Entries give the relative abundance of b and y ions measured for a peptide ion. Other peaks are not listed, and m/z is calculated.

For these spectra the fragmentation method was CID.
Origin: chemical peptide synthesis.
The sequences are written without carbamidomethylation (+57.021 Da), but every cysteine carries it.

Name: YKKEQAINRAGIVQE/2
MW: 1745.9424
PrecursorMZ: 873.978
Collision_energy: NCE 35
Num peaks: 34
276.119 40 y_2
292.166 60 b_2
375.187 60 y_3
386.719 20 y_7^2
420.261 30 b_3
488.271 10 y_4
545.293 20 y_5
549.303 80 b_4
599.831 30 y_11^2
601.836 30 b_10^2
616.330 40 y_6
630.346 60 b_11^2
664.352 30 y_12^2
677.362 110 b_5
686.888 500 b_12^2
728.399 789 y_13^2
736.423 999 b_13^2
748.399 110 b_6
772.431 180 y_7
792.447 220 y_14^2
800.452 929 b_14^2
861.483 140 b_7
886.474 410 y_8
975.526 90 b_8
999.558 300 y_9
1070.595 380 y_10
1131.627 210 b_9
1198.654 330 y_11
1202.664 230 b_10
1259.686 80 b_11
1327.696 390 y_12
1372.770 330 b_12
1455.791 140 y_13
1471.838 260 b_13

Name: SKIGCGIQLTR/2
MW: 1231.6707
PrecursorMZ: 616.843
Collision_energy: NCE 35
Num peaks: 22
216.134 150 b_2
276.167 60 y_2
329.218 180 b_3
358.692 10 b_7^2
386.240 50 b_4
389.251 60 y_3
424.226 30 y_7^2
509.279 60 y_9^2
517.309 160 y_4
529.787 20 b_10^2
546.270 90 b_5
573.327 150 y_10^2
603.292 30 b_6
630.393 50 y_5
687.415 250 y_6
716.376 80 b_7
844.435 40 b_8
847.445 190 y_7
904.467 999 y_8
957.519 50 b_9
1017.551 739 y_9
1058.566 50 b_10

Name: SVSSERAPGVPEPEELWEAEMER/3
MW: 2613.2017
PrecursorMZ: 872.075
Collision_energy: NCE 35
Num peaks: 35
435.202 40 y_3
485.751 50 b_10^2
564.245 60 y_4
598.799 40 b_12^2
635.282 100 y_5
646.315 20 b_6
647.325 20 b_13^2
709.816 380 y_11^2
711.847 20 b_14^2
717.353 100 b_7
764.324 120 y_6
774.338 20 y_12^2
776.368 80 b_15^2
814.405 60 b_8
822.864 999 y_13^2
832.910 240 b_16^2
925.950 140 b_17^2
949.435 160 y_16^2
950.404 240 y_7
970.495 609 b_10
984.954 20 y_17^2
990.471 130 b_18^2
1025.990 90 b_19^2
1063.005 20 y_18^2
1063.488 80 y_8
1090.511 90 b_20^2
1127.526 20 y_19^2
1156.031 50 b_21^2
1171.042 30 y_20^2
1192.530 50 y_9
1196.591 180 b_12
1214.558 140 y_21^2
1220.552 60 b_22^2
1418.626 90 y_11
1644.721 40 y_13

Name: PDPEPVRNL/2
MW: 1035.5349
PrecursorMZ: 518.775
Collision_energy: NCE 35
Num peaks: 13
213.087 190 b_2
299.687 20 y_5^2
402.246 20 y_3
412.735 999 y_7^2
439.182 110 b_4
453.227 60 b_8^2
470.248 70 y_8^2
501.314 20 y_4
598.367 350 y_5
635.304 10 b_6
727.410 20 y_6
824.462 490 y_7
939.489 20 y_8

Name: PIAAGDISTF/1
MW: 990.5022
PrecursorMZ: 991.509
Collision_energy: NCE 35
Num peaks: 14
282.181 50 b_3
353.218 110 b_4
354.166 20 y_3
410.240 180 b_5
467.250 30 y_4
525.267 999 b_6
582.277 20 y_5
638.351 759 b_7
639.298 60 y_6
710.336 200 y_7
725.383 410 b_8
781.373 340 y_8
826.430 340 b_9
894.457 20 y_9

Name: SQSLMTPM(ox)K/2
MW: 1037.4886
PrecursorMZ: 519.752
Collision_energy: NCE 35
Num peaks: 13
216.098 312 b_2
294.148 10 y_2
303.130 83 b_3
391.201 208 y_3
416.214 62 b_4
476.236 31 y_8^2
492.249 375 y_4
547.254 125 b_5
623.289 333 y_5
648.302 94 b_6
736.373 208 y_6
823.405 999 y_7
892.390 73 b_8

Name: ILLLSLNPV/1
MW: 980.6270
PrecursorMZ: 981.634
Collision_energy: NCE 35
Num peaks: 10
329.182 20 y_3
340.259 20 b_3
453.344 70 b_4
529.298 60 y_5
540.376 100 b_5
642.382 70 y_6
653.460 200 b_6
755.466 60 y_7
767.503 999 b_7
864.555 60 b_8

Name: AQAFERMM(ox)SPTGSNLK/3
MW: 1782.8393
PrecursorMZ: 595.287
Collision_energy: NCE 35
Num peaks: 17
200.103 60 b_2
271.140 40 b_3
358.701 30 y_7^2
418.208 10 b_4
475.734 10 y_9^2
491.218 20 b_8^2
518.293 10 y_5
534.734 20 b_9^2
541.254 10 y_10^2
583.260 20 b_10^2
619.341 40 y_6
683.826 90 y_12^2
716.394 40 y_7
757.361 270 y_13^2
792.879 999 y_14^2
803.426 30 y_8
819.374 10 b_15^2